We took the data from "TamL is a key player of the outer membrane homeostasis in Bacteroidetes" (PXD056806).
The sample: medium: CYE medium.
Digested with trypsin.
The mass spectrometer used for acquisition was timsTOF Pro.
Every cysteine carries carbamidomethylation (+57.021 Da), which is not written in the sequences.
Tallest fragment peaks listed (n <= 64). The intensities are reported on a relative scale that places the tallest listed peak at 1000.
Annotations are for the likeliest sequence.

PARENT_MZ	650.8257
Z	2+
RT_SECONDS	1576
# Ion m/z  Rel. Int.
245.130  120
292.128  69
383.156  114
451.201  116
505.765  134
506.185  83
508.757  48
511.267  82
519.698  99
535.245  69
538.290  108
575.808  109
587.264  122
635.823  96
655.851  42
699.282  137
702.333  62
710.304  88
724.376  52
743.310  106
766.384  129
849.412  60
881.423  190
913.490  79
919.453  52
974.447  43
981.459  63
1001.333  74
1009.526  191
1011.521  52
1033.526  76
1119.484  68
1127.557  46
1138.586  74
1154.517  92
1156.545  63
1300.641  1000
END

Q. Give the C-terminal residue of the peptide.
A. Lysine, symbol K.

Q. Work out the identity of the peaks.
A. {"538.290": "y4", "766.384": "y6 +VE", "881.423": "y7 +D", "1009.526": "y8 +K", "292.128": "b2 +YQ", "535.245": "b4 +KD", "1154.517": "b9", "974.447": "b8-NH3", "1300.641": "precursor"}

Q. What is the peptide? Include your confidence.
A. YQKDVEDLYK
ID confidence: confident
Could also be: none

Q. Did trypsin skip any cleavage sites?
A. The count is 1, after K3.